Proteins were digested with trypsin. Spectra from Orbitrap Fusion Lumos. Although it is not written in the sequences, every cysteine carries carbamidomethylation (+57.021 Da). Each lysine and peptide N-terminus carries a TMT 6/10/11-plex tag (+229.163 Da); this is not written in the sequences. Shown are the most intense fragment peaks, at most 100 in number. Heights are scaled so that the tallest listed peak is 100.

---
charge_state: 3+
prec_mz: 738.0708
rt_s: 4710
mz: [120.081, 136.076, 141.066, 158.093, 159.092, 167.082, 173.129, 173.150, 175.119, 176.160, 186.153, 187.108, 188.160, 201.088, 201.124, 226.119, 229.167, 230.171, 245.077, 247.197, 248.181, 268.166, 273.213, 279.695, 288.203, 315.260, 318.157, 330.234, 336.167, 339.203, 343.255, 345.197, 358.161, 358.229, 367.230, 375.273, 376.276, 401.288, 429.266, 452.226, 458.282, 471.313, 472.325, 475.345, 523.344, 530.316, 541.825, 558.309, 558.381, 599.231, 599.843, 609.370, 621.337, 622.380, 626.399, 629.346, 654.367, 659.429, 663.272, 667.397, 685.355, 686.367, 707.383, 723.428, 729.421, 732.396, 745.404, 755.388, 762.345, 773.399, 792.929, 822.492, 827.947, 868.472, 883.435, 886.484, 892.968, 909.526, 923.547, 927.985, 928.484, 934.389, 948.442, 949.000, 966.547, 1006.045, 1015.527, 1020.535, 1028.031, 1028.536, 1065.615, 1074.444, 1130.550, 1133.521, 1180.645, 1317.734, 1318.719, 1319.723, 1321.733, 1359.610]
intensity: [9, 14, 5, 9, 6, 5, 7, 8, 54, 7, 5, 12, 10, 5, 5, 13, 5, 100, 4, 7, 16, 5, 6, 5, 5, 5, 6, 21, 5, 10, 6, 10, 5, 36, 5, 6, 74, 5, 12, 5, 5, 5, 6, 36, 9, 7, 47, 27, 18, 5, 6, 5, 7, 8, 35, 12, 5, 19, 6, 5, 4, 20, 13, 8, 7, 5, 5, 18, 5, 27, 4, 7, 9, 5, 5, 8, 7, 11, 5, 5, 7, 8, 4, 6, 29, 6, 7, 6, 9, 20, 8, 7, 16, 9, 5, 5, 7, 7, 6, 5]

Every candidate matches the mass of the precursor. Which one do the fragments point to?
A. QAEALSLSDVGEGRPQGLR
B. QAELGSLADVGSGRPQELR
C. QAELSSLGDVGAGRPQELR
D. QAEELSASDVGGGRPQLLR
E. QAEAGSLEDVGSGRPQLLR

Option E: QAEAGSLEDVGSGRPQLLR. Series b and y, matched ions: 8 for A, 7 for B, 7 for C, 9 for D and 16 for E.

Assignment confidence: 0.99
Peaks accounted for: 158.093: y1-NH3, 175.119: y1, 230.171: cleaved tag, 288.203: y2, 330.234: a1, 339.203: internal PQL, 358.161: internal LED, 358.229: b1, 401.288: y3, 429.266: b2, 530.316: a3, 541.825: y10^2, 558.309: b3, 609.370: y5-NH3, 626.399: y5, 629.346: b4, 686.367: b5, 732.396: prec-NH3^3, 745.404: a6, 755.388: b6-H2O, 773.399: b6, 822.492: y7-NH3, 827.947: y16^2, 868.472: b7-H2O, 886.484: b7, 909.526: y8-NH3, 927.985: y18^2, 928.484: y18^2 isotope, 966.547: y9-NH3, 1015.527: b8, 1065.615: y10-NH3, 1130.550: b9, 1180.645: y11-NH3